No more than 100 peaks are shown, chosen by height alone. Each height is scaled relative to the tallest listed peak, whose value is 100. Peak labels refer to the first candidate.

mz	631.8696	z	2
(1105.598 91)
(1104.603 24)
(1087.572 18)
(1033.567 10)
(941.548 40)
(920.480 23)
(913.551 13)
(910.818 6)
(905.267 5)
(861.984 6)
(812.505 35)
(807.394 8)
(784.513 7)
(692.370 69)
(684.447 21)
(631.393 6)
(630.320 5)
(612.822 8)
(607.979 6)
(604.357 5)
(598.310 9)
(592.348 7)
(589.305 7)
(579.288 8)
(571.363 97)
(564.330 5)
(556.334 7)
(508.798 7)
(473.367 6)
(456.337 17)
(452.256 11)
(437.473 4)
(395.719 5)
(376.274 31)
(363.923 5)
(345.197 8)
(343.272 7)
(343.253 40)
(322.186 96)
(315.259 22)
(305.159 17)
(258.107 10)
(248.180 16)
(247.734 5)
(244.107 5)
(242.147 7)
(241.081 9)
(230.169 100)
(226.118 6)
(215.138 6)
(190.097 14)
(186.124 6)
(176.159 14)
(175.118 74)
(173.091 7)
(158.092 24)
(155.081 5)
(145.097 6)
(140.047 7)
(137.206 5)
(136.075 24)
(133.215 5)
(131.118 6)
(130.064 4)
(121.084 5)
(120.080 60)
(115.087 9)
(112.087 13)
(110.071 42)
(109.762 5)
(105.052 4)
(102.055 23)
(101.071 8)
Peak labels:
ion	m/z
y1	175.118
y2	322.186
y4	579.288
y5	692.370
y6	807.394
y7	920.480
b1	343.253
b2	456.337
b3	571.363
b4	684.447
b5	812.505
b6	941.548
y1-NH3	158.092
y2-NH3	305.159
a1	315.259
a5	784.513
a6	913.551
int(LQ)	242.147
int(QE)	258.107
Imm-Q	101.071
Imm-E	102.055
Imm-R-NH3	112.087
Imm-F	120.080
cleaved tag	230.169
Imm-F iso1	121.084
Putative IDs:
1. [TMT6plex]-ILDLQEFR - almost certain, 99%
Calculated monoisotopic mass: 1261.7233 Da
Mass error: +1.0 ppm
Share of listed intensity explained: 62%
Backbone bonds with an ion: 7 of 7
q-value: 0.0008
Taxon: Nematostella vectensis

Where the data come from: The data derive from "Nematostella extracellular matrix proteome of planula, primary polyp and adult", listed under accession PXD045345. The sample material stems from Nematostella vectensis. The sample: material: decellularized mesoglea (extracellular matrix). The peptides result from digestion with trypsin. The mass spectrometer was Q Exactive.